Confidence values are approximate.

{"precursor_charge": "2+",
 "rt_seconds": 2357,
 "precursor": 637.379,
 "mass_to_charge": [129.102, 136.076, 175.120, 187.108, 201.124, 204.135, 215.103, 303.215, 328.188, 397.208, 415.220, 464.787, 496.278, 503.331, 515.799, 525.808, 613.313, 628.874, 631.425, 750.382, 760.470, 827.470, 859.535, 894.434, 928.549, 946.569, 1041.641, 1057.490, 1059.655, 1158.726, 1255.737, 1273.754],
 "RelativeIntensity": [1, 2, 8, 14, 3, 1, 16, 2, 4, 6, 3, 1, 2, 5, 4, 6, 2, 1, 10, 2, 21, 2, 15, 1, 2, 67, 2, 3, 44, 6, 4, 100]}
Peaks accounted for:
ion	m/z
y1	175.120
y2	303.215
y4	503.331
y5	631.425
y6	760.470
y7	859.535
y8	946.569
y9	1059.655
y10	1158.726
b2	215.103
b3	328.188
b4	415.220
y8-18^2+	464.787
y9-18	1041.641
b4-18	397.208
b5-18	496.278
a2	187.108
prec	1273.754
internal-IS	201.124
Ranking:
1. DVISVEKTVKR - 99%
PTMs: none
Formula: C55H100N16O18
Monoisotopic mass: 1272.7402 Da
Matched intensity: 91%
Cleavages seen: 9 of 10
Organism: Homo sapiens
Precursor neutral mass: 1272.743 Da

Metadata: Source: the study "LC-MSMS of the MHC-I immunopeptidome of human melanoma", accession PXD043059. Sample from Homo sapiens. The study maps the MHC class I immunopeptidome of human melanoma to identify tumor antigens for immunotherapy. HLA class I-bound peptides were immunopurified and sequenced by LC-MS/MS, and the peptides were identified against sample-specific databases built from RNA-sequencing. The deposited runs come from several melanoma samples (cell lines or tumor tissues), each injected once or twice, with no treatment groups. Take into account that no protease digestion was applied to these peptides. Which instrument? orbitrap.